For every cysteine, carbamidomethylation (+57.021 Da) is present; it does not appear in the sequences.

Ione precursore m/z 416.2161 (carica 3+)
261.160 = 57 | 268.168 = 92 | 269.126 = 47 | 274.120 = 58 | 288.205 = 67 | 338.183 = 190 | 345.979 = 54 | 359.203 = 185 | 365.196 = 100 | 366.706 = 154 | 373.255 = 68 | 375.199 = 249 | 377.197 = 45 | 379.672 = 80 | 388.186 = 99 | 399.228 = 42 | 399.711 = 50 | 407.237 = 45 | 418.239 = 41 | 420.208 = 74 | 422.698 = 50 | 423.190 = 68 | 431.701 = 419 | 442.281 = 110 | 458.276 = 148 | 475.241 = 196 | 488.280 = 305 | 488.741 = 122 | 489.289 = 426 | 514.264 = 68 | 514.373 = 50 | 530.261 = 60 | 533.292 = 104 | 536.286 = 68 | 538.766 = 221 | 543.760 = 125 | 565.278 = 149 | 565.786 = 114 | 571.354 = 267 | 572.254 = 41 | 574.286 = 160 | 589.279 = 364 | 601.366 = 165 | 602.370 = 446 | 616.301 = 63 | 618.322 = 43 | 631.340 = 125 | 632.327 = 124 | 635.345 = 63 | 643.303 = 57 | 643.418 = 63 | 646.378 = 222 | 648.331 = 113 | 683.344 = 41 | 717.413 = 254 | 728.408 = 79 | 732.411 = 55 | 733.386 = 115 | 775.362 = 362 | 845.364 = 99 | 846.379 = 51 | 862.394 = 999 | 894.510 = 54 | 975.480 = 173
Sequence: VATLSWNHYR (confident, 99%)
Modifications: none
Calculated monoisotopic mass: 1245.6255 Da
Precursor error: +0.8 ppm
Explained intensity: 41%
Observed mass: 1245.626 Da
Annotation:
261.160 = 57 = unknown | 268.168 = 92 = unknown | 269.126 = 47 = unknown | 274.120 = 58 = int. SW | 288.205 = 67 = unknown | 338.183 = 190 = y2 | 345.979 = 54 = unknown | 359.203 = 185 = unknown | 365.196 = 100 = unknown | 366.706 = 154 = unknown | 373.255 = 68 = unknown | 375.199 = 249 = unknown | 377.197 = 45 = unknown | 379.672 = 80 = y5-NH3^2 | 388.186 = 99 = y5^2 | 399.228 = 42 = unknown | 399.711 = 50 = unknown | 407.237 = 45 = unknown | 418.239 = 41 = unknown | 420.208 = 74 = unknown | 422.698 = 50 = y6-H2O^2 | 423.190 = 68 = y6-NH3^2 | 431.701 = 419 = y6^2 | 442.281 = 110 = unknown | 458.276 = 148 = unknown | 475.241 = 196 = y3 | 488.280 = 305 = unknown | 488.741 = 122 = unknown | 489.289 = 426 = unknown | 514.264 = 68 = unknown | 514.373 = 50 = unknown | 530.261 = 60 = unknown | 533.292 = 104 = unknown | 536.286 = 68 = unknown | 538.766 = 221 = y8^2 | 543.760 = 125 = unknown | 565.278 = 149 = y9-H2O^2 | 565.786 = 114 = unknown | 571.354 = 267 = unknown | 572.254 = 41 = y4-NH3 | 574.286 = 160 = y9^2 | 589.279 = 364 = y4 | 601.366 = 165 = unknown | 602.370 = 446 = unknown | 616.301 = 63 = unknown | 618.322 = 43 = unknown | 631.340 = 125 = unknown | 632.327 = 124 = unknown | 635.345 = 63 = unknown | 643.303 = 57 = unknown | 643.418 = 63 = unknown | 646.378 = 222 = unknown | 648.331 = 113 = unknown | 683.344 = 41 = unknown | 717.413 = 254 = unknown | 728.408 = 79 = unknown | 732.411 = 55 = unknown | 733.386 = 115 = unknown | 775.362 = 362 = y5 | 845.364 = 99 = y6-NH3 | 846.379 = 51 = unknown | 862.394 = 999 = y6 | 894.510 = 54 = unknown | 975.480 = 173 = y7

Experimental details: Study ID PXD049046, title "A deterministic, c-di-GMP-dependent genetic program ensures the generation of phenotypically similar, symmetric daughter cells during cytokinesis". Derived from Myxococcus xanthus. Conditions of this sample: material: cells; treatment: biotin 100 µM and cephalexin 35 µg/ml; time: 4 h; medium: 1% CTT liquid medium; extract: streptavidin enrichment of biotinylated proteins, on-bead tryptic digest. The protein sample was treated with trypsin for digestion. Precursors were fragmented using HCD; instrument: Orbitrap Exploris 480.